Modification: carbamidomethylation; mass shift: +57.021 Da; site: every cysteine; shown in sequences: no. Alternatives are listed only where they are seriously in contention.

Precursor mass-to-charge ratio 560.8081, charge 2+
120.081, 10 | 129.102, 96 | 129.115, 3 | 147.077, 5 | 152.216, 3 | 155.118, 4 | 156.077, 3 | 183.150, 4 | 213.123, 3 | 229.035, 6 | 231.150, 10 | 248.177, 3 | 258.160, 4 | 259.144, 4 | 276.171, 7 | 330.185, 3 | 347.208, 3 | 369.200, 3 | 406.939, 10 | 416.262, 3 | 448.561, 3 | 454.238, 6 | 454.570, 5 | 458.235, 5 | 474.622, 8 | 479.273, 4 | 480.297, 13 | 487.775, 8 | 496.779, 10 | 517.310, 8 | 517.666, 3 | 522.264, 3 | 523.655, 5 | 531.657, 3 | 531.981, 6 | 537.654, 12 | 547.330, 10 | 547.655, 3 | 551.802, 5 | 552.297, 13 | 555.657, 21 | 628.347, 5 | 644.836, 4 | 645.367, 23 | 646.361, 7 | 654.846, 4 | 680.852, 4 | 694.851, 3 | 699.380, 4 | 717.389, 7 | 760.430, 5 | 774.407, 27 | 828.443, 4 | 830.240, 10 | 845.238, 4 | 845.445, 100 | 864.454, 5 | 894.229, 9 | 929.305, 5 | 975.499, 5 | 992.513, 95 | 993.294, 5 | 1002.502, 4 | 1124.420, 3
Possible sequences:
  KFAEQTLRQ, 99%
PTMs: none | Chemical formula: C49H81N15O15 | Calculated monoisotopic mass: 1119.6037 Da | Matched intensity: 50% | Bonds covered: 7 of 8 | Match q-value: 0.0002 | Protein match: Plectin (PLEC, Q15149) | Organism: Homo sapiens
Annotated peaks:
120.081, 10 <immonium F> | 129.102, 96 <n/a> | 129.115, 3 <immonium R> | 147.077, 5 <y(1)+> | 152.216, 3 <n/a> | 155.118, 4 <n/a> | 156.077, 3 <n/a> | 183.150, 4 <n/a> | 213.123, 3 <n/a> | 229.035, 6 <n/a> | 231.150, 10 <n/a> | 248.177, 3 <a(2)+> | 258.160, 4 <b(2)-H2O+> | 259.144, 4 <b(2)-NH3+> | 276.171, 7 <b(2)+> | 330.185, 3 <b(3)-NH3+> | 347.208, 3 <b(3)+> | 369.200, 3 <n/a> | 406.939, 10 <n/a> | 416.262, 3 <y(3)+> | 448.561, 3 <n/a> | 454.238, 6 <n/a> | 454.570, 5 <n/a> | 458.235, 5 <b(4)-H2O+> | 474.622, 8 <n/a> | 479.273, 4 <n/a> | 480.297, 13 <n/a> | 487.775, 8 <b(8)++> | 496.779, 10 <n/a> | 517.310, 8 <y(4)+> | 517.666, 3 <n/a> | 522.264, 3 <n/a> | 523.655, 5 <n/a> | 531.657, 3 <n/a> | 531.981, 6 <n/a> | 537.654, 12 <n/a> | 547.330, 10 <n/a> | 547.655, 3 <n/a> | 551.802, 5 <precursor-H2O++> | 552.297, 13 <precursor-NH3++> | 555.657, 21 <n/a> | 628.347, 5 <y(5)-NH3+> | 644.836, 4 <n/a> | 645.367, 23 <y(5)+> | 646.361, 7 <n/a> | 654.846, 4 <n/a> | 680.852, 4 <n/a> | 694.851, 3 <n/a> | 699.380, 4 <n/a> | 717.389, 7 <n/a> | 760.430, 5 <n/a> | 774.407, 27 <y(6)+> | 828.443, 4 <n/a> | 830.240, 10 <n/a> | 845.238, 4 <n/a> | 845.445, 100 <y(7)+> | 864.454, 5 <n/a> | 894.229, 9 <n/a> | 929.305, 5 <n/a> | 975.499, 5 <y(8)-NH3+> | 992.513, 95 <y(8)+> | 993.294, 5 <n/a> | 1002.502, 4 <n/a> | 1124.420, 3 <n/a>

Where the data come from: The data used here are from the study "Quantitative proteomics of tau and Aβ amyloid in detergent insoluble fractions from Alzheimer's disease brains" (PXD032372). The sample material stems from Homo sapiens. Sample conditions: material: frontal cortex; clinical group: Alzheimer's disease. Peptides were generated by digestion with Lys-N. Acquisition: HCD on Orbitrap Eclipse.